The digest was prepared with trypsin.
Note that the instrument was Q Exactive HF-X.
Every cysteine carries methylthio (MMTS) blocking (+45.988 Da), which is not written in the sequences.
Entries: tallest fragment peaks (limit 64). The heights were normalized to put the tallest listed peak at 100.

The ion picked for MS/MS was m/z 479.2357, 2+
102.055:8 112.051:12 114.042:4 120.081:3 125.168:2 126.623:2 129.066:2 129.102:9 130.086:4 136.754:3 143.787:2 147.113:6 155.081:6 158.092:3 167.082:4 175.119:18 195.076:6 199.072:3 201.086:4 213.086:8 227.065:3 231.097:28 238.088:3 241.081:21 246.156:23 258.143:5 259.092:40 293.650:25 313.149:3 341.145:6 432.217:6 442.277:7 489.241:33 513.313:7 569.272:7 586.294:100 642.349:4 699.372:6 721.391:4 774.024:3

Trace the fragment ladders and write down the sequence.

Neutral mass 956.457 Da (precursor m/z 479.2357, 2+).

We read the y series from the C-terminus, starting from water plus a proton (19.018):
y1 175.119: +156.101 = R
y2 246.156: +71.037 = A
y 432.217: +186.061 = possibly W, or A + D, or E + G (order not shown)
y 489.241: +57.024 = G
y 586.294: +97.053 = P
y 699.372: +113.078 = L/I
What is left from the last y ion to MH+: 258.09 = a mass that would fit E + E

From these steps alone: <258.09>LPG<186.061>AR. Any L could be I.

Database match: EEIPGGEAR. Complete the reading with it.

EE accounts for the 258.09 gap (calc. 258.085).
GE accounts for the 186.061 gap (calc. 186.064).
The whole peptide comes to 956.456 Da, against 956.457 measured.

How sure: 99%
Identified fragments: {"102.06": "a1", "155.08": "int(PG)", "158.09": "y1-NH3", "175.12": "y1", "201.09": "int(EA)", "231.10": "a2", "241.08": "b2-H2O", "246.16": "y2", "259.09": "b2", "293.65": "y6++", "341.15": "int(PGGE)", "432.22": "y4", "489.24": "y5", "569.27": "y6-NH3", "586.29": "y6", "699.37": "y7"}